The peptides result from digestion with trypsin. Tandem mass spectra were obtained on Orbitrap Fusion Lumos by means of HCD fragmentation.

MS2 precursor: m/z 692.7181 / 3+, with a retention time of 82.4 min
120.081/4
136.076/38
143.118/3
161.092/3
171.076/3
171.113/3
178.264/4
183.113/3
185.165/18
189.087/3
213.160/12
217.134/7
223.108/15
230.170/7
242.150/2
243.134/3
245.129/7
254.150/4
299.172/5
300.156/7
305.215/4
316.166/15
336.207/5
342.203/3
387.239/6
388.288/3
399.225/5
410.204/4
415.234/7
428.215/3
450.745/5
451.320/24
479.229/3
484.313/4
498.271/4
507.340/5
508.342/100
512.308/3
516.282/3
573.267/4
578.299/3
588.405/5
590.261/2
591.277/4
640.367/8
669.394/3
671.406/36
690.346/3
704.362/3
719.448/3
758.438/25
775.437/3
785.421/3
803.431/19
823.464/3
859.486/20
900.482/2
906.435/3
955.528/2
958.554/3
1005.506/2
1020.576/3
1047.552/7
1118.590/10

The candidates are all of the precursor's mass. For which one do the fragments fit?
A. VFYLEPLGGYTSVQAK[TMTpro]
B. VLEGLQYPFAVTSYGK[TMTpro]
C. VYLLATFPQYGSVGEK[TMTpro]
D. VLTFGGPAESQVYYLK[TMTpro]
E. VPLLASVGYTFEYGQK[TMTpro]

B; VLEGLQYPFAVTSYGK[TMTpro]. b and y ions matched: 2 for A, 16 for B, 1 for C, 2 for D and 1 for E.

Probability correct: 0.99
Fragment annotation: Imm-F (120.08), Imm-Y (136.08), internal GL-CO (143.12), internal TS-CO (161.09), internal TS-H2O (171.08), internal GL (171.11), a2 (185.17), internal TS (189.09), b2 (213.16), internal PF-CO (217.13), internal LQ (242.15), internal LE (243.13), internal PF (245.13), internal GLQ (299.17), internal LEG (300.16), whole tag (305.22), internal PFA (316.17), y3 2+ (336.21), b3 (342.20), b4 (399.23), internal PFAV (415.23), internal EGLQ (428.22), y1 (451.32), internal YPFA (479.23), a5 (484.31), y2 (508.34), b5 (512.31), internal PFAVT (516.28), b6 (640.37), y3 (671.41), y4 (758.44), a7 (775.44), b7-H2O (785.42), b7 (803.43), y5 (859.49), b8 (900.48), y6 (958.55), b9 (1047.55), b10 (1118.59)